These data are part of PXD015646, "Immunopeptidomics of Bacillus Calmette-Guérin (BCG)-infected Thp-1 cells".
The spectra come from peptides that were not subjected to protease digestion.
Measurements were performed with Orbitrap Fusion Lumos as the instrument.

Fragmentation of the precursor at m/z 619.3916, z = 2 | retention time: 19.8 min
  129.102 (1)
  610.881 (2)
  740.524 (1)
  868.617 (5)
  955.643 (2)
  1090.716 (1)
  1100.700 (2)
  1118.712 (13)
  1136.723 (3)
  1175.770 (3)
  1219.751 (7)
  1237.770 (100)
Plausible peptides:
  AKKRKKKSYT: high
Modifications: none; Formula: C55H100N18O14; Calculated monoisotopic mass: 1236.7666 Da; Explained intensity: 90%; Bonds covered: 4 of 9; Neutral mass: 1236.769 Da; Stretches of unproven order: A1-K6
Interpreted peaks: {"p-NH3++": 610.881, "b6": 740.524, "b7": 868.617, "b8": 955.643, "a9": 1090.716, "b9-H2O": 1100.700, "b9": 1118.712, "p": 1237.770}